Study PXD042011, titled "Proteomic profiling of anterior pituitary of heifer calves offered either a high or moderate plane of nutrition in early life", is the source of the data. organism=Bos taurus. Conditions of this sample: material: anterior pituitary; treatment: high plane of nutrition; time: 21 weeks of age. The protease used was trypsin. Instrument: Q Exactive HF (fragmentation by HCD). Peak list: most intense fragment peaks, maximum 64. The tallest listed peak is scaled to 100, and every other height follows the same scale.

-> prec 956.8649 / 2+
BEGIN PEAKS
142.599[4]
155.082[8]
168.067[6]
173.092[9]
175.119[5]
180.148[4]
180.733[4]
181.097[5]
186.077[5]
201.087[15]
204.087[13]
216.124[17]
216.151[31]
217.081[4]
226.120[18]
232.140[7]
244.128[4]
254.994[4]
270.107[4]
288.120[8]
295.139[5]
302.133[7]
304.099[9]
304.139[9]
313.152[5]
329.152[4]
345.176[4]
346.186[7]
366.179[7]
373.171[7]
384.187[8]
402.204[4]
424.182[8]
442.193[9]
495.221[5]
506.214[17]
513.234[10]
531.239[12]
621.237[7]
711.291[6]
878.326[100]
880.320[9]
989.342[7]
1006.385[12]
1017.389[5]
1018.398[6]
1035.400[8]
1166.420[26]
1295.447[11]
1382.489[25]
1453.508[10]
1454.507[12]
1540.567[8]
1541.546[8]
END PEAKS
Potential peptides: {"ATAESASEC[Carbamidomethyl]QPC[Carbamidomethyl]DC[Carbamidomethyl]NGR": "99%"}
Mods: carbamidomethylation on C9, carbamidomethylation on C12 and carbamidomethylation on C14 | Molecular formula: C70H113N25O32S3 | Monoisotopic mass: 1911.7146 Da | Share of listed intensity explained: 69% | Cleavages seen: 14 of 16 | Protein match: Laminin subunit gamma-1 (LAMC1, F1MD77) | Organism: Bos taurus | Measured neutral mass: 1911.715 Da
Peak assignments: b2-H2O = 155.08, b2 = 173.09, y1 = 175.12, AE internal = 201.09, ES internal = 217.08, b3-H2O = 226.12, y2 = 232.14, b3 = 244.13, AES-H2O internal = 270.11, AES internal = 288.12, TAE internal = 302.13, y3-NH3 = 329.15, a4 = 345.18, y3 = 346.19, b4 = 373.17, b5-H2O = 442.19, y4 = 506.21, b6-H2O = 513.23, b6 = 531.24, y5 = 621.24, y7 = 878.33, y8-NH3 = 989.34, y8 = 1006.39, b10-H2O = 1017.39, b10-H2O 13C = 1018.40, b10 = 1035.40, y9 = 1166.42, y10 = 1295.45, y11 = 1382.49, y12 = 1453.51, y12 13C = 1454.51, y13 = 1540.57